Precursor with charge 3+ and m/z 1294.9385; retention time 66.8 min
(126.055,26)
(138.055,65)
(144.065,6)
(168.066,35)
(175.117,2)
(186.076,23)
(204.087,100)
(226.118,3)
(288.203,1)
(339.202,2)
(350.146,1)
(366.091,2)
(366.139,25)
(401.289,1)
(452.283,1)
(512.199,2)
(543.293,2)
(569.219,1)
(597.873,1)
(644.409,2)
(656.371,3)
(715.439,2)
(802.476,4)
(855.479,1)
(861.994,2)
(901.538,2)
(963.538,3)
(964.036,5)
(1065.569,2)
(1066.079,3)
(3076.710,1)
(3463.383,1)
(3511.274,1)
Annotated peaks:
* 175.12 = y1 +R
* 288.20 = y2 +L
* 401.29 = y3 +L
* 644.41 = y6 +GSV
* 715.44 = y7 +A
* 802.48 = y8 +S
* 901.54 = y9 +V
* 861.99 = y18(2+)
* 543.29 = b5
* 656.37 = b6 +L
* 855.48 = b9 +GAA
* 138.06 = oxonium HexNAc fragment
* 144.07 = oxonium HexNAc fragment
* 168.07 = oxonium HexNAc-2H2O
* 186.08 = oxonium HexNAc-H2O
* 204.09 = oxonium HexNAc
* 366.14 = oxonium HexHexNAc
* 512.20 = oxonium HexHexNAcFuc
* 964.04 = Y0(2+)
* 1065.57 = Y1(2+)
* 226.12 = PQ internal
* 339.20 = PQI internal
* 452.28 = PQIL internal
* 1066.08 = Y1(2+) M+1
Putative peptide: GFPQILGAAGNVSAGSVLLR plus an N-glycan near 1956 Da; its composition is open (prob. 90%)

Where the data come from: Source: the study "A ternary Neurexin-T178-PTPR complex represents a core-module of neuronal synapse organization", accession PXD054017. The study's record names Mus musculus and Rattus norvegicus. Brain or neuron membrane fractions solubilized in CL-91, affinity-purified, run briefly on SDS-PAGE, lanes cut in two sections, in-gel trypsin digest; nanoLC C18, acetic acid/acetonitrile gradient, Orbitrap Elite (CID top10) or Q Exactive HF-X (HCD top25), positive mode. Protease for the digest: trypsin.